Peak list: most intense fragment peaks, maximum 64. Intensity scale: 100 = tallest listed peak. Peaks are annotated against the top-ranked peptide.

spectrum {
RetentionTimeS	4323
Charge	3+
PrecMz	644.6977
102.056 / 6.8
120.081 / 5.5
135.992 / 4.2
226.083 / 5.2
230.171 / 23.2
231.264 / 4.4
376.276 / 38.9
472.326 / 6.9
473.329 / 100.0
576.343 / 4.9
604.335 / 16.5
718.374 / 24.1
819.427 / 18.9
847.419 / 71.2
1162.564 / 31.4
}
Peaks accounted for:
102.06: immonium E
230.17: cleaved tag
376.28: y1
473.33: y2
576.34: a3
604.34: b3
718.37: b4
819.43: a5
847.42: b5
1162.56: b8
Assignment: [+229.1629]-TLC[+57.0215]NEISDAIIPK[+229.1629]
Confidence: very strong, 99%
PTMs: a TMT 6/10/11-plex tag on the N-terminus, carbamidomethylation on C3 and a TMT 6/10/11-plex tag on K13
Molecular formula: C79[13C]8H148N18[15N]2O26S
Monoisotopic mass: 1931.0803 Da
Cleavages seen: 6 of 12
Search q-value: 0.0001
Protein's organism: Danio rerio
Precursor neutral mass: 1931.071 Da

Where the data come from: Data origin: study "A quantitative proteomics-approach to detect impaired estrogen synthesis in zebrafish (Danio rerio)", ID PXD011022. Sample organism: Danio rerio. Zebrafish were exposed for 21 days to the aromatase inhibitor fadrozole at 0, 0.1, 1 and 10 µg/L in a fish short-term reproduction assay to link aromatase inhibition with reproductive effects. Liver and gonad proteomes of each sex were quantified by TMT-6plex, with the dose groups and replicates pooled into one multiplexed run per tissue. Conditions of this sample: material: liver; time: 21 days exposure. Protease for the digest: trypsin. Spectra from Q Exactive.